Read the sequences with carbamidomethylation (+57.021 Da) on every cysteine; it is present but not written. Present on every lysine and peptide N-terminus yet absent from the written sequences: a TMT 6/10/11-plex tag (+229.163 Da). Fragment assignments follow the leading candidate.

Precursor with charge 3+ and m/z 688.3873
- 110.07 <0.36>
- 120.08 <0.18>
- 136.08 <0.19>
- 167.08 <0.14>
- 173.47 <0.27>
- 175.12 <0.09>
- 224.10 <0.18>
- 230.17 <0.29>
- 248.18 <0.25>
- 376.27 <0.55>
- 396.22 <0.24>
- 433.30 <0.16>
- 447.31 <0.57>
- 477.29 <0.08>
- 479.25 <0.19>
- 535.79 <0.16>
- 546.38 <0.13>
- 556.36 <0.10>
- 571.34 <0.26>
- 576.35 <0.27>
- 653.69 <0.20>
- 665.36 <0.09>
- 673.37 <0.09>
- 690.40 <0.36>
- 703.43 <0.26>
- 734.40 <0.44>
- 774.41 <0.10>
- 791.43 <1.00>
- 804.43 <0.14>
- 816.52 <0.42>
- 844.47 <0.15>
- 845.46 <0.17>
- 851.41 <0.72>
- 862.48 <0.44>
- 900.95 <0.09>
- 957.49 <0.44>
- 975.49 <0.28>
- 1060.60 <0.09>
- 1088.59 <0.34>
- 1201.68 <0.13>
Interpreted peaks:
mz,ion
376.27,y1 +K
447.31,y2 +A
576.35,y3 +E
690.40,y4 +N
862.48,y6 +AT
571.34,b4
734.40,b5 +Y
791.43,b6 +G
1088.59,b9 +PSL
1201.68,b10 +L
673.37,y4-NH3
844.47,y6-H2O
845.46,y6-NH3
957.49,b8-H2O
1060.60,a9
136.08,Imm-Y
230.17,whole tag
Peptide matches:
1. VGANYGPSLLATNEAK (prob. 99%)
Chemical formula: C86[13C]8H153N21[15N]2O28
Matched intensity: 54%
Cleavages seen: 9 of 15
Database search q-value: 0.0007
Organism: Chaetomium thermophilum
Neutral mass: 2062.140 Da
Order taken from the database: V1-N4, P7-L9, A11-T12

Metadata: The sample was prepared from Thermochaetoides thermophila. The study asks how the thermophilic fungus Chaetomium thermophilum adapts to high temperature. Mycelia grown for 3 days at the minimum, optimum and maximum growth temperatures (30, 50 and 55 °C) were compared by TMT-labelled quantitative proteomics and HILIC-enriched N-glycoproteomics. Experimental condition: strain: CGMCC 3.17990; material: mycelium; medium: CCM medium; time: 3 days growth; temperature: 30, 50 and 55 °C mixed in one TMT set; fraction: 5. Protein cleavage by trypsin. Run on Q Exactive Plus, fragmented with HCD.